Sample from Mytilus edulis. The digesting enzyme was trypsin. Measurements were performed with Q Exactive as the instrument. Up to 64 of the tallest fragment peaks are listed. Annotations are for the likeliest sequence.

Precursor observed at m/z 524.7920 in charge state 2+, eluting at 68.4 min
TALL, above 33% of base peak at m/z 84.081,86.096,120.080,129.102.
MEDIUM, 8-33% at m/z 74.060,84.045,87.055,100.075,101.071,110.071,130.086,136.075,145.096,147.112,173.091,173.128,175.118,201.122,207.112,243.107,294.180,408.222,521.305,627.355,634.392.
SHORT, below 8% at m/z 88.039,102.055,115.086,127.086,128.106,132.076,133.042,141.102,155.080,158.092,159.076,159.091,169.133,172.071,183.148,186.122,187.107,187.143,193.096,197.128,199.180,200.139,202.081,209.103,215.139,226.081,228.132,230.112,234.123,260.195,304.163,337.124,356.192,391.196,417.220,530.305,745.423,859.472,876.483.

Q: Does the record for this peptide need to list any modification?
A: The answer is no.

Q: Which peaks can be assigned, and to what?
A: 74.06 (imm(T)), 84.05 (imm(Q-NH3)), 84.08 (imm(K-NH3)), 86.10 (imm(L/I)), 87.06 (imm(N)), 101.07 (imm(Q)), 120.08 (imm(F)), 129.10 (y(1)-H2O), 130.09 (y(1)-NH3), 145.10 (a(2)), 147.11 (y(1)), 155.08 (b(2)-H2O), 173.09 (b(2)), 200.14 (internal LN-CO), 228.13 (internal LN), 243.11 (internal NQ), 294.18 (y(2)), 356.19 (internal NQL), 391.20 (y(3)-NH3), 408.22 (y(3)), 521.31 (y(4)), 634.39 (y(5)), 745.42 (y(6)-NH3), 859.47 (y(7)-NH3), 876.48 (y(7))

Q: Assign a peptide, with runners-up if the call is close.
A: ATNQLLNFK
ID confidence: 99%
Close rivals: none

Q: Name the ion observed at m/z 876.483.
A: m/z 876.483 is labelled y(7), which refers to the last 7 residues (NQLLNFK), charge 1+.

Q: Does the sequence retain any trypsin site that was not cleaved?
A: Count: 0.

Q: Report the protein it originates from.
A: KatE (MEDL_49958, A0A8S3TUD7), residues 7 to 15 (not unique: other genes encoding it, 1).